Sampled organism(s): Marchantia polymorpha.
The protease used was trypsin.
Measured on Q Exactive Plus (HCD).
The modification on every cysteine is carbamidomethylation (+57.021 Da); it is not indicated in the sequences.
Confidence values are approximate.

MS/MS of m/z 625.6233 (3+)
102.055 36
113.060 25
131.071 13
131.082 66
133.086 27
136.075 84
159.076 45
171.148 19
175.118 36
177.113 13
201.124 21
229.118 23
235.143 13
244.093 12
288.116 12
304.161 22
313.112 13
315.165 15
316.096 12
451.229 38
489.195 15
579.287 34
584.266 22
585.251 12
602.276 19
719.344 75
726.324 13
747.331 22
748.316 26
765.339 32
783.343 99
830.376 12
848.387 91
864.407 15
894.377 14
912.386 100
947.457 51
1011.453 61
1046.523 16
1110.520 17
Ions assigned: y1 +R 175.12 | y2 +E 304.16 | y3 +F 451.23 | y4 +Q 579.29 | y5 +M(ox) 726.32 | y6 +G 783.34 | y7 +E 912.39 | y8 +V 1011.45 | y9 +V 1110.52 | b2 +SA 159.08 | b3 +E 288.12 | b5 +NS 489.20 | b6 +L 602.28 | b7 +Y 765.34 | b8 +V 864.41 | y6-CH4SO 719.34 | y7-CH4SO 848.39 | y7-H2O 894.38 | y8-CH4SO 947.46 | y9-CH4SO 1046.52 | b6-H2O 584.27 | b6-NH3 585.25 | b7-H2O 747.33 | b7-NH3 748.32 | a2 131.08 | int SL 201.12 | int VE 229.12 | int EN 244.09 | int NSL 315.17 | immonium E 102.06 | immonium Y 136.08
Assignment: SAENSLYVVEGM(ox)QFER (0.99)
Elemental formula: C80H123N21O29S
Theoretical neutral mass: 1873.8516 Da
Error: -1.9 ppm
Explained intensity: 89%
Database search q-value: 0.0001
Protein: RuBisCO large subunit-binding protein subunit beta, chloroplastic (AXG93_3040s1370, A0A176VZV5)
Protein's organism: Marchantia polymorpha